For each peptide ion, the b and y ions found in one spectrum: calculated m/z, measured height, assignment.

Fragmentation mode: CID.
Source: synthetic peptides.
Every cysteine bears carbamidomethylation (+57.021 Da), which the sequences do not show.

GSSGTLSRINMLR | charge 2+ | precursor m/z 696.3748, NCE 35
232.093	1	b3
288.203	12	y2
289.114	2	b4
390.162	3	b5
419.243	9	y3
430.235	3	b9(2+)
445.255	8	y7(2+)
487.257	8	b10(2+)
503.246	7	b6
533.286	33	y4
552.321	9	y9(2+)
552.777	9	b11(2+)
580.832	21	y10(2+)
590.278	10	b7
609.319	12	b12(2+)
624.348	19	y11(2+)
646.370	59	y5
667.864	15	y12(2+)
746.379	17	b8
802.472	6	y6
859.463	14	b9
889.504	7	y7
973.506	27	b10
1002.588	11	y8
1103.635	4	y9
1104.547	32	b11
1160.657	2	y10
1217.631	100	b12
1334.721	1	y12

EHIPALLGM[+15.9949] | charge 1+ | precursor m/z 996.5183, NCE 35
336.159	2	y3
380.193	5	b3
449.243	3	y4
477.246	1	b4
520.280	1	y5
548.283	5	b5
617.333	100	y6
661.367	20	b6
730.417	20	y7
774.451	39	b7
831.472	23	b8
867.476	2	y8

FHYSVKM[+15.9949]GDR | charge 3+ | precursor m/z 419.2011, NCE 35
143.071	1	b2(2+)
145.577	1	y2(2+)
174.087	1	y3(2+)
175.119	8	y1
224.603	1	b3(2+)
247.605	3	y4(2+)
268.119	12	b4(2+)
285.135	42	b2
290.146	1	y2
311.652	5	y5(2+)
317.653	1	b5(2+)
347.167	9	y3
361.187	3	y6(2+)
381.700	2	b6(2+)
404.703	12	y7(2+)
448.198	5	b3
455.218	2	b7(2+)
483.729	1	b8(2+)
486.234	100	y8(2+)
494.203	13	y4
535.230	2	b4
541.242	6	b9(2+)
554.764	15	y9(2+)
622.298	1	y5
634.298	5	b5
721.366	1	y6
762.393	2	b6
808.398	1	y7
971.461	1	y8

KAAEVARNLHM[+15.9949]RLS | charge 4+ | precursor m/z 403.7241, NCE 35
136.092	1	b3(2+)
188.121	1	y3(2+)
200.139	1	b2
200.613	1	b4(2+)
219.134	1	y2
220.448	1	y5(3+)
258.143	1	y6(3+)
261.639	1	y4(2+)
271.176	1	b3
280.828	1	b8(3+)
285.666	1	b6(2+)
318.522	1	b9(3+)
330.168	2	y5(2+)
348.191	1	y8(3+)
364.209	7	b10(3+)
371.870	1	y9(3+)
375.235	2	y3
386.710	1	y6(2+)
404.893	1	y10(3+)
413.221	1	b11(3+)
420.738	1	b8(2+)
443.732	1	y7(2+)
447.907	2	y11(3+)
465.254	2	b12(3+)
471.586	23	y12(3+)
477.280	5	b9(2+)
495.265	100	y13(3+)
499.287	1	b5
522.270	12	y4
545.809	1	b10(2+)
557.301	4	y9(2+)
570.325	1	b6
606.835	4	y10(2+)
659.329	1	y5
671.356	7	y11(2+)
706.875	1	y12(2+)
726.426	1	b7
772.413	1	y6
840.469	1	b8
886.456	1	y7
953.553	1	b9